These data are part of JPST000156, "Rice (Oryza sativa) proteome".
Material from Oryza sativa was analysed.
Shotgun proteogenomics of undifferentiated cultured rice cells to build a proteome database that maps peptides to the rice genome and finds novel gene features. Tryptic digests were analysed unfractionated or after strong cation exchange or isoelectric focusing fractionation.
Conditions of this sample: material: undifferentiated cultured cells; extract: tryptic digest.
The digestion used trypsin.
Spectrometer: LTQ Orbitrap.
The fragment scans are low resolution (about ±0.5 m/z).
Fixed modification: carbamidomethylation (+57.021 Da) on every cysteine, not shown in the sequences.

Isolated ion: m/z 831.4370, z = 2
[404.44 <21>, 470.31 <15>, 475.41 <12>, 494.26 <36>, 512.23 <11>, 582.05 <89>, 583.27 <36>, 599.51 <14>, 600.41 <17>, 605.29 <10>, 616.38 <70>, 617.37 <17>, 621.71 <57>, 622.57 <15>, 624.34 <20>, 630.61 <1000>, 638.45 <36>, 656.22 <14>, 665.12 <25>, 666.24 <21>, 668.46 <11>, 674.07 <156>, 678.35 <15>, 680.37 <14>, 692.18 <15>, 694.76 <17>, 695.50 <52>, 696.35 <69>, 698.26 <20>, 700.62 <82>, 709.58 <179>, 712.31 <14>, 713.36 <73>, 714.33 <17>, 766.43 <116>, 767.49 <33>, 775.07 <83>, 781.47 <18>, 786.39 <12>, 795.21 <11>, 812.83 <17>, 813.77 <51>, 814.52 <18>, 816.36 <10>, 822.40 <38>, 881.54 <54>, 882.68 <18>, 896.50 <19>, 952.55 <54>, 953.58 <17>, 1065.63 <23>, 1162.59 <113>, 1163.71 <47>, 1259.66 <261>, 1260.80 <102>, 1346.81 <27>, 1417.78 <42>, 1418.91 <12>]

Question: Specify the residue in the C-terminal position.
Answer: Arginine, R.

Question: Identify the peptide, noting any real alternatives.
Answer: IMASPPLADKYNSVR (0.99)

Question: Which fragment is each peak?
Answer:
y5 638.45
y6 766.43
y7 881.54
y8 952.55
y9 1065.63
y10 1162.59
y10++ 582.05
y11 1259.66
y11++ 630.61
y12 1346.81
y12++ 674.07
y13 1417.78
y13++ 709.58
y14++ 775.07
b8 781.47
b9 896.50
y13-H2O++ 700.62
p-H2O++ 822.40
y6 13C 767.49
y7 13C 882.68
y8 13C 953.58
y10 13C 1163.71
y11 13C 1260.80
y13 13C 1418.91

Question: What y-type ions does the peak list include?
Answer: y5, y6, y7, y8, y9, y10, y11, y12, y13 and y14.